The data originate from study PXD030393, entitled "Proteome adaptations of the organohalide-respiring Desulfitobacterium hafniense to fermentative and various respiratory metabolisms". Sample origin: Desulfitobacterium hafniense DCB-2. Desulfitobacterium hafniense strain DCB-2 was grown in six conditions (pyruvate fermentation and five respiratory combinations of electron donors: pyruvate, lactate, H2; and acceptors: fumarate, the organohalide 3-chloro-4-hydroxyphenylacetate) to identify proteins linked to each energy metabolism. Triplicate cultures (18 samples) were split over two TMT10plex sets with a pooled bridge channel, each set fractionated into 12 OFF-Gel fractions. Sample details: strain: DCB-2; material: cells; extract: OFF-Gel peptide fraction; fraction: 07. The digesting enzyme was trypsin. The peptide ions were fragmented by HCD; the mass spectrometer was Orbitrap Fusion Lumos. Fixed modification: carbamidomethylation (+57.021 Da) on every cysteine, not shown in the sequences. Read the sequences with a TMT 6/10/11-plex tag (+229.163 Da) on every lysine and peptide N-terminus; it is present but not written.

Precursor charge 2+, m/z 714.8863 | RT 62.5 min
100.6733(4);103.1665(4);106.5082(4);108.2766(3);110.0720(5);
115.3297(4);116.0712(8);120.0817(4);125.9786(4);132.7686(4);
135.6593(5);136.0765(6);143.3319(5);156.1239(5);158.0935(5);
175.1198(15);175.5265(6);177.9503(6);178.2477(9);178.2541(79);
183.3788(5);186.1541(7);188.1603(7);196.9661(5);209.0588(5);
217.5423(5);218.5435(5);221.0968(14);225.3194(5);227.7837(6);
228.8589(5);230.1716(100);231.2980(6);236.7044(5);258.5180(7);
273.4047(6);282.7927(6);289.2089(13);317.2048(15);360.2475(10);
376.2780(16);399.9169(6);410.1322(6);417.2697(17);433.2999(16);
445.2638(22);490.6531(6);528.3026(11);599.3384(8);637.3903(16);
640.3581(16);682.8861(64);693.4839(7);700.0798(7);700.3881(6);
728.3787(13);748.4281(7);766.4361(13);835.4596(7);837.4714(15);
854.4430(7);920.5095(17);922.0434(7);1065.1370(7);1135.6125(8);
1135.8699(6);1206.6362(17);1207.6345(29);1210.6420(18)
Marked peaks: 120.08 imm F; 230.17 intact tag; 289.21 a1; 317.20 b1; 376.28 y1; 417.27 a2; 433.30 y2; 445.26 b2; 528.30 b3-CH4SO; 599.34 b4-CH4SO; 637.39 y4; 682.89 p-CH4SO(2+); 728.38 b5-CH4SO; 748.43 y5-H2O; 766.44 y5; 837.47 y6; 920.51 y7-CH4SO
ID: SQM[Oxidation]AEGFGK (secure, 99%)
Modifications: oxidation on M3; Intensity explained: 45%; Protein match: Arsenate reductase (arsC, B8G153); Taxon: Desulfitobacterium hafniense; Stretches of unproven order: G6-F7